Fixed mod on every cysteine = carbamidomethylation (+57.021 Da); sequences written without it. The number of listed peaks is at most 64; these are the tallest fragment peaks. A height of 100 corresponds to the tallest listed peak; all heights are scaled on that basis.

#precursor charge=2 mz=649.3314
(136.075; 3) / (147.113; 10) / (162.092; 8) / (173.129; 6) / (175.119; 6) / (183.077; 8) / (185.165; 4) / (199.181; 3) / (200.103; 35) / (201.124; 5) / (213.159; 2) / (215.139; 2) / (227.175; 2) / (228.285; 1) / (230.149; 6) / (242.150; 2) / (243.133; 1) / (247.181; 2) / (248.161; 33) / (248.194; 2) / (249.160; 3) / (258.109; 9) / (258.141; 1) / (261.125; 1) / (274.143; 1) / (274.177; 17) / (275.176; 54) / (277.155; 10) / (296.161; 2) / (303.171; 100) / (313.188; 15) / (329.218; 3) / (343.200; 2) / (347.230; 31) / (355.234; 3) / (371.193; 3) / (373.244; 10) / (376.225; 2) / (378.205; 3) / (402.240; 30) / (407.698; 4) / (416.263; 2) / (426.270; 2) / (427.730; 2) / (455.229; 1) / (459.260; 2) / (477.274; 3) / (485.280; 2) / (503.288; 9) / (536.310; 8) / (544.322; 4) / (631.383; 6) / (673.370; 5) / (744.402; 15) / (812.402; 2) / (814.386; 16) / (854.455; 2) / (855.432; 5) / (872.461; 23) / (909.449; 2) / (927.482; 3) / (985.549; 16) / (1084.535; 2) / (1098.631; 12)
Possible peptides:
* GAEILPHEFER (90%)
Molecular formula: C58H88N16O18 | Precursor mass error: +1.5 ppm | Matched intensity: 7% | Bond coverage: 4 of 10 | Neutral mass: 1296.648 Da | Residues whose order the peaks leave open: G1-E3, P6-E10
Labelled peaks:
(136.075; 3) "?" / (147.113; 10) "?" / (162.092; 8) "?" / (173.129; 6) "?" / (175.119; 6) "y1" / (183.077; 8) "?" / (185.165; 4) "?" / (199.181; 3) "?" / (200.103; 35) "?" / (201.124; 5) "?" / (213.159; 2) "?" / (215.139; 2) "?" / (227.175; 2) "?" / (228.285; 1) "?" / (230.149; 6) "?" / (242.150; 2) "?" / (243.133; 1) "?" / (247.181; 2) "?" / (248.161; 33) "?" / (248.194; 2) "?" / (249.160; 3) "?" / (258.109; 9) "b3" / (258.141; 1) "?" / (261.125; 1) "?" / (274.143; 1) "?" / (274.177; 17) "?" / (275.176; 54) "?" / (277.155; 10) "?" / (296.161; 2) "?" / (303.171; 100) "?" / (313.188; 15) "?" / (329.218; 3) "?" / (343.200; 2) "a4" / (347.230; 31) "?" / (355.234; 3) "?" / (371.193; 3) "b4" / (373.244; 10) "?" / (376.225; 2) "?" / (378.205; 3) "?" / (402.240; 30) "?" / (407.698; 4) "y6^2+" / (416.263; 2) "?" / (426.270; 2) "?" / (427.730; 2) "?" / (455.229; 1) "y7-H2O^2+" / (459.260; 2) "?" / (477.274; 3) "?" / (485.280; 2) "?" / (503.288; 9) "?" / (536.310; 8) "?" / (544.322; 4) "?" / (631.383; 6) "?" / (673.370; 5) "?" / (744.402; 15) "?" / (812.402; 2) "?" / (814.386; 16) "y6" / (854.455; 2) "?" / (855.432; 5) "?" / (872.461; 23) "?" / (909.449; 2) "?" / (927.482; 3) "?" / (985.549; 16) "?" / (1084.535; 2) "?" / (1098.631; 12) "?"
Apparently also in the isolation window: AQLLQAEQQLR (2+, m/z 649.36): b2 200.103, b3 313.188, y3 416.263, b4 426.270, y4 544.322, y6 744.402, y7 872.461, y8 985.549, y9 1098.631

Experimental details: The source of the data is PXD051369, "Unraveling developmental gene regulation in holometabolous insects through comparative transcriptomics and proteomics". The sample analysed here came from Bombyx mori. Recorded for this sample: material: whole animal; time: pupa, day 3 post-pupation; stage: pupa. The peptides come from proteins digested with trypsin. Instrument: Orbitrap Exploris 480; fragmentation: HCD.